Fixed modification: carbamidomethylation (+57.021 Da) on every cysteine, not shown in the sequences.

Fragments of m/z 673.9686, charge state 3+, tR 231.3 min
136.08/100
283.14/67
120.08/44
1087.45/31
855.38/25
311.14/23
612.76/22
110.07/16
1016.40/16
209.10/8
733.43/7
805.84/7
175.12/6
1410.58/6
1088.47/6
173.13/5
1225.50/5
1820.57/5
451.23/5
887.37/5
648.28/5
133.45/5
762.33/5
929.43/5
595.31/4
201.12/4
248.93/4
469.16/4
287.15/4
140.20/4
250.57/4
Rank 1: YFVSIDAHAEECFFER (prob. 99%)
Mods: only the fixed ones
Elemental formula: C92H126N22O28S
Error: +0.4 ppm
Share of listed intensity explained: 88%
Backbone bonds with an ion: 11 of 15
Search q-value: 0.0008
Protein: Transmembrane emp24 domain-containing protein 2 (TMED2, Q15363)
Observed mass: 2018.884 Da
Peptide ends: one end was not made by the enzyme
Fragment ions: 175.12 -> y1 | 451.23 -> y3 | 887.37 -> y6 | 1016.40 -> y7 | 1087.45 -> y8 | 612.76 -> y9^2 | 648.28 -> y10^2 | 1410.58 -> y11 | 762.33 -> y12^2 | 805.84 -> y13^2 | 855.38 -> y14^2 | 311.14 -> b2 | 283.14 -> a2 | 173.13 -> int SI-28 | 201.12 -> int SI | 209.10 -> int AH | 110.07 -> Imm-H | 120.08 -> Imm-F | 136.08 -> Imm-Y

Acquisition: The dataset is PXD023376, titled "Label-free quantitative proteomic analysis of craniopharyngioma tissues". Biological source: Homo sapiens. Recorded for this sample: material: tumor tissue; clinical group: papillary craniopharyngioma. Enzyme: trypsin. Instrument used: Q Exactive Plus. Fragmentation used: HCD.